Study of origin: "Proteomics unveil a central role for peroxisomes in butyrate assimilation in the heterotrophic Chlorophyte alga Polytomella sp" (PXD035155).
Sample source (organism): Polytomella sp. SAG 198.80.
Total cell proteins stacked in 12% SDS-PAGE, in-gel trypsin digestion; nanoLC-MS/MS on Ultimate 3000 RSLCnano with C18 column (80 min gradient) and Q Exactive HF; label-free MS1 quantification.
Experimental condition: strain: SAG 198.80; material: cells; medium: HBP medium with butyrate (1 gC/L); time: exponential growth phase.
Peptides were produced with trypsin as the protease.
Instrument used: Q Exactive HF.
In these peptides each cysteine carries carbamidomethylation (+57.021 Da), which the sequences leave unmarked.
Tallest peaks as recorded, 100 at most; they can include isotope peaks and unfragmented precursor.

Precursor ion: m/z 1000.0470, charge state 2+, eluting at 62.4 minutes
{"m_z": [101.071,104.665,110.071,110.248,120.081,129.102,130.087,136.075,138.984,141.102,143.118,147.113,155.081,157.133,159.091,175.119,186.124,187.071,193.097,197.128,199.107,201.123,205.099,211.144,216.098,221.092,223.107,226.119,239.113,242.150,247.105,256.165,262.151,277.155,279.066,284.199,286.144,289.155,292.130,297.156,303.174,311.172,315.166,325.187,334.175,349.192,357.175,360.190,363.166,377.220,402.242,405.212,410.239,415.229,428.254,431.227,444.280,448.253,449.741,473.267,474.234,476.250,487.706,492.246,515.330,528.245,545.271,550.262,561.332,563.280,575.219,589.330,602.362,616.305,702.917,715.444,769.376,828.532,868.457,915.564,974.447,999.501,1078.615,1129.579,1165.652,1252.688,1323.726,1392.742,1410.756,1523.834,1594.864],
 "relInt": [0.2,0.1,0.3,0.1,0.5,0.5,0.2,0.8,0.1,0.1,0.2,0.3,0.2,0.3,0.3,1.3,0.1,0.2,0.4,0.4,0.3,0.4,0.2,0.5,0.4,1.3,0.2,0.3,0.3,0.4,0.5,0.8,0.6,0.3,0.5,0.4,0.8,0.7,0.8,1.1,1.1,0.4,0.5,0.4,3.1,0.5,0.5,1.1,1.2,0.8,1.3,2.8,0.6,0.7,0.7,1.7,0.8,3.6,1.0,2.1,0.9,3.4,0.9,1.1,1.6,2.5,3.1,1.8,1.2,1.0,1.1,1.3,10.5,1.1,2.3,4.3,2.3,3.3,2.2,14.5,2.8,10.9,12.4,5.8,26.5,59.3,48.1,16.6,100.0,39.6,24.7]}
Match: GYLAALSASSYSLISLVQR
Confidence in the match: 99%
Mods: none
Mass error: +0.4 ppm
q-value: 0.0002
Neutral mass: 1998.079 Da
Ion assignments: 175.12 -> y(1) | 303.17 -> y(2) | 402.24 -> y(3) | 515.33 -> y(4) | 602.36 -> y(5) | 715.44 -> y(6) | 828.53 -> y(7) | 915.56 -> y(8) | 1078.62 -> y(9) | 1165.65 -> y(10) | 1252.69 -> y(11) | 1323.73 -> y(12) | 1410.76 -> y(13) | 1523.83 -> y(14) | 1594.86 -> y(15) | 221.09 -> b(2) | 334.18 -> b(3) | 405.21 -> b(4) | 476.25 -> b(5) | 589.33 -> b(6) | 1392.74 -> y(13)-H2O | 193.10 -> a(2) | 377.22 -> a(4) | 448.25 -> a(5) | 201.12 -> int(LS) | 256.17 -> int(LAA) | 277.16 -> int(YL) | 101.07 -> immonium Q | 136.08 -> immonium Y